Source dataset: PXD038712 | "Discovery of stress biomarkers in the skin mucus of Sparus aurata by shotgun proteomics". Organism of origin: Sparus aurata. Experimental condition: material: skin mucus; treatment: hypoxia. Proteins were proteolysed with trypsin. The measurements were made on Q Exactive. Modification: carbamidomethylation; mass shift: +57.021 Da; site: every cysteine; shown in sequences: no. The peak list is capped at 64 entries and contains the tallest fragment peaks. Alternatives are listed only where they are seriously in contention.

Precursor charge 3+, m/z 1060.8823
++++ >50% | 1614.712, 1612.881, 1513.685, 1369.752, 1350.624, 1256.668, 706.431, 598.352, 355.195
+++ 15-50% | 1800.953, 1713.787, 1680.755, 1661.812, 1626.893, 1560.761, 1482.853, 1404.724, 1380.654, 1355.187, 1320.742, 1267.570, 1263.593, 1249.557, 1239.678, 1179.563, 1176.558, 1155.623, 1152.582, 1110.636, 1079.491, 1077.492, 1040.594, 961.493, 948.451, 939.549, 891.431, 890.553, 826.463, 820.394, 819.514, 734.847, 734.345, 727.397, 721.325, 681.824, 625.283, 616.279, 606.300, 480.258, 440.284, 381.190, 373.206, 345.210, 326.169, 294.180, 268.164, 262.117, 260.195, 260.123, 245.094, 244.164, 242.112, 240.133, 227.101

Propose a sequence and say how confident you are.
VPAFGGFGSAGMTSISSGSIITDTIVEPEKPK
Est. probability: 0.85
Could also be: none found

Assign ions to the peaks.
y(5) at 598.352; y(11) at 1256.668; y(12) at 1369.752; y(6)-H2O++ at 355.195; y(7) at 826.463; b(11) at 948.451; y(10) at 1155.623; y(2) at 244.164; y(6) at 727.397; b(12) at 1079.491; y(17) at 1800.953; y(9) at 1040.594; b(14)-H2O at 1249.557; b(15) at 1380.654; b(9) at 820.394; internal EP at 227.101; internal FGG at 262.117; b(3) at 268.164; internal VEP at 326.169; y(27)++ at 1355.187; b(10) at 891.431; y(15) at 1626.893; y(8) at 939.549; b(19)-H2O at 1680.755; b(14) at 1267.570

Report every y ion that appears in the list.
y2, y5, y6, y7, y8, y9, y10, y11, y12, y15, y17 and y27.

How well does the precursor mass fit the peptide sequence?
Against the calculated m/z of 1060.8760, the error is +6.0 ppm.

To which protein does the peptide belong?
Coatomer subunit delta (ARCN1, A0A671UKN7), residues 192 to 223.

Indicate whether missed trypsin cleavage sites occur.
Zero.